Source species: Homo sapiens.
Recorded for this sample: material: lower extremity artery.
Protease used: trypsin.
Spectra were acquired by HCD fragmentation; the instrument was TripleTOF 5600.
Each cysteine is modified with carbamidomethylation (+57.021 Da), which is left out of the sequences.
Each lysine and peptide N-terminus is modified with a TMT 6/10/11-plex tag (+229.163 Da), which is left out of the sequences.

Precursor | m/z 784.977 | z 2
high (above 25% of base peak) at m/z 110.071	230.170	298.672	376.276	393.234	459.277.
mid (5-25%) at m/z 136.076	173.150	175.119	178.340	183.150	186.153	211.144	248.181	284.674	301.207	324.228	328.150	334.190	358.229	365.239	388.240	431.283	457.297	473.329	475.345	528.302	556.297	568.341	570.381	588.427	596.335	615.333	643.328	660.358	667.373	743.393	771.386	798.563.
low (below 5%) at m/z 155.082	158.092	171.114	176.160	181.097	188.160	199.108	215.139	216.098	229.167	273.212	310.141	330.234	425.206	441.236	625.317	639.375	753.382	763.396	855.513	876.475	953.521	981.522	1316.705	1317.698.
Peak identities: 230.170 [cleaved tag]; 393.234 [b1]; 376.276 [y1]; 771.386 [b4]; 365.239 [a1]; 556.297 [b2]; 643.328 [b3]; 588.427 [y3]; 475.345 [y2]; 136.076 [imm. Y]; 743.393 [a4]; 798.563 [y5]; 528.302 [a2]; 324.228 [int(PIL)]; 615.333 [a3]; 981.522 [b6]; 625.317 [b3-H2O]; 753.382 [b4-H2O]; 953.521 [a6]
Proposed sequence: YYSQPILVK (0.99)
Modifications: only the fixed ones; Chemical formula: C70[13C]8H123N13[15N]2O18; Calculated mass: 1567.9380 Da; Protein: Myosin-binding protein C, slow-type (MYBPC1, Q00872); Taxon: Homo sapiens; Precursor neutral mass: 1567.939 Da; Stretches of unproven order: P5-I6